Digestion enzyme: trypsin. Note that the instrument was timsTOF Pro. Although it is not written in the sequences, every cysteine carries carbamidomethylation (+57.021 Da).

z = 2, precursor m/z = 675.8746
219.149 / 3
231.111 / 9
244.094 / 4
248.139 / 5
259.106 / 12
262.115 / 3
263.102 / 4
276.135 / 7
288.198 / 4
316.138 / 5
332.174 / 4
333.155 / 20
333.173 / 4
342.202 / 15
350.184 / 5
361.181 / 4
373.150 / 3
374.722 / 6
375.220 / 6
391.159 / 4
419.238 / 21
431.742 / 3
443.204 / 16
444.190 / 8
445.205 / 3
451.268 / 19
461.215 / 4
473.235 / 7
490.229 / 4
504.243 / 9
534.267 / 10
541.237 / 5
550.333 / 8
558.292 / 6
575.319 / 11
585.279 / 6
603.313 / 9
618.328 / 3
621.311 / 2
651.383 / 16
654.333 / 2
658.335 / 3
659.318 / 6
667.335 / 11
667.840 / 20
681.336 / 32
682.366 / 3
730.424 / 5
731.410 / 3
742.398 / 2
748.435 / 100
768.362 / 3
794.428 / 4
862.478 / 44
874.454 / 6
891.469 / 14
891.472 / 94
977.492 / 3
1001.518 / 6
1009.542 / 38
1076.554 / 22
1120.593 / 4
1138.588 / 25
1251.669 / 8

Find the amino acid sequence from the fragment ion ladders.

Charge 2+ and m/z 675.8746 put the neutral mass of the precursor at 1349.735 Da.

y ladder, starting at 19.018 for water plus a proton, read from the C-terminus:
y 451.268: +432.250 = a stretch that the mass alone does not identify
y 550.333: +99.065 = V
y 651.383: +101.050 = T
y 748.435: +97.052 = P
y 862.478: +114.043 = N
y 1009.542: +147.064 = F
y 1138.588: +129.046 = E
y 1251.669: +113.081 = L/I
What remains between the final y ion and the whole peptide (MH+)? 99.07 = V

b ions in order from the N-terminus, measured from a proton (1.007):
b 342.202: +341.195 = a stretch that the mass alone does not identify
b 603.313: +261.111 = a gap (could be F + N, in either order)

Result: VLEFNPTV(432.250 Da), incomplete where a mass is shown. Any L could be I.

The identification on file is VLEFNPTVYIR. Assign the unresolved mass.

YIR accounts for the 432.250 gap (calc. 432.249).
Its calculated mass is 1349.734 Da, and the precursor gives 1349.735.

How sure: near certain
Peak annotations:
y6 748.435
y7 862.478
y8 1009.542
y9 1138.588
y3 451.268
y5 651.383
b3 342.202
a5 575.319
b5 603.313
internal LEFN 504.243
y10 1251.669
y4 550.333
y6(2+) 374.722
y6-H2O 730.424
internal EFN 391.159
y6-NH3 731.410
internal EFN-H2O 373.150
y7(2+) 431.742
Another precursor seems to contribute: QFGQPIFDFPR, 2+, precursor 676.34. Ions: b2 276.135, b3 333.155, y3 419.238, b4 461.215, y4 534.267, y5 681.336, y7 891.472, y9 1076.554